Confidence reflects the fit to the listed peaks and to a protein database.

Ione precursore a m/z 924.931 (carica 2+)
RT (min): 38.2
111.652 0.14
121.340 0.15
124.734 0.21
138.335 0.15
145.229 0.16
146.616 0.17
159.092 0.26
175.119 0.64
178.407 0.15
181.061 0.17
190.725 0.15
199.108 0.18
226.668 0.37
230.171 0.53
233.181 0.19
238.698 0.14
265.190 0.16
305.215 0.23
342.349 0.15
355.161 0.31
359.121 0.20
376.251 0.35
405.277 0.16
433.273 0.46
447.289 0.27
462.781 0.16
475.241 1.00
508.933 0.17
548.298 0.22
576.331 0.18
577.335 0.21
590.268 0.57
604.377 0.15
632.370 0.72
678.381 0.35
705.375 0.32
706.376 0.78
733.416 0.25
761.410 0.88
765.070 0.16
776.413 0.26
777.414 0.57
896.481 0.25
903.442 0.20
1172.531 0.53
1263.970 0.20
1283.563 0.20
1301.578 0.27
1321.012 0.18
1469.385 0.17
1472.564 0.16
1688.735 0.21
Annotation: 159.092: imm W | 175.119: y(1) | 305.215: intact tag | 355.161: internal-PEQ | 405.277: a(1) | 433.273: b(1) | 475.241: y(3) | 548.298: b(2) | 590.268: y(4) | 903.442: b(5) | 1172.531: y(9) | 1283.563: y(10)-H2O | 1301.578: y(10)
Possible peptides: {"[+304.2071]-QDEPEQLDDWNR": "secure"}
Modifications: a TMTpro tag on the N-terminus
Molecular formula: C72[13C]7H118N20[15N]2O29
Calculated mass: 1847.8611 Da
Measured neutral mass: 1847.847 Da
Cleavage: one end was not made by the enzyme
Order taken from the database: P4-E5, Q6-D8, W10-N11

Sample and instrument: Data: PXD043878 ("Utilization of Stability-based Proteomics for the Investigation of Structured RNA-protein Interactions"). The material is from Homo sapiens. The sample: strain: LNCaP; material: nuclear lysate. The sample was digested using trypsin. Spectra from Orbitrap Exploris 480, fragmentation method HCD.